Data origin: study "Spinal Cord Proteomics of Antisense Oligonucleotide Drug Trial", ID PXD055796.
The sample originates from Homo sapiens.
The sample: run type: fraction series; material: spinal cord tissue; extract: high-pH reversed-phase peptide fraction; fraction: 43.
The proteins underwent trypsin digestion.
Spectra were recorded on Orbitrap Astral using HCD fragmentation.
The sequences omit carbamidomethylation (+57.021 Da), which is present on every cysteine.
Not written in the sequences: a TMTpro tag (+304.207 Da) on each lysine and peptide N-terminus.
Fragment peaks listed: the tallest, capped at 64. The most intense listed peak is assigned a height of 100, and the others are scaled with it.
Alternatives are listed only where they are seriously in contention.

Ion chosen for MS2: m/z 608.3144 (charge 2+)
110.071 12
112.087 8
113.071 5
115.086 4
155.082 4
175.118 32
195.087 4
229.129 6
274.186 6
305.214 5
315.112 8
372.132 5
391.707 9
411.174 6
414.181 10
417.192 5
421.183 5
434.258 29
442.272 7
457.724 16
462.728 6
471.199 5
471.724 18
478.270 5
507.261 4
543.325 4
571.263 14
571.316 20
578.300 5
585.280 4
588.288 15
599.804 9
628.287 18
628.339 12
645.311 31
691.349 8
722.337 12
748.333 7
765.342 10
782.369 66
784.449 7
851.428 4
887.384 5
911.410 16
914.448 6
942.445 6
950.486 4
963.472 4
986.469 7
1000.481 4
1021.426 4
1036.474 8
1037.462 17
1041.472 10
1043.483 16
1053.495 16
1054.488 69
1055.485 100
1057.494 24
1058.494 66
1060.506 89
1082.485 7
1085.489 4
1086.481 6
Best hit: EHGPGCVR (98%)
PTMs: only the fixed ones
Mass error: -0.7 ppm
Share of listed intensity explained: 37%
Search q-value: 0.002
Measured neutral mass: 1214.614 Da
Annotated peaks: 110.071 (Imm-H), 112.087 (Imm-R-NH3), 175.118 (y1), 274.186 (y2), 305.214 (tag ion), 315.112 (int. PGC), 372.132 (int. GPGC), 391.707 (b5++), 414.181 (int. PGCV), 417.192 (y3-NH3), 434.258 (b1), 471.724 (b6++), 543.325 (a2), 571.263 (y5-NH3), 571.316 (b2), 588.288 (y5), 599.804 (p-NH3++), 628.287 (y6-NH3), 628.339 (b3), 645.311 (y6), 765.342 (y7-NH3), 782.369 (y7), 914.448 (a6), 942.445 (b6)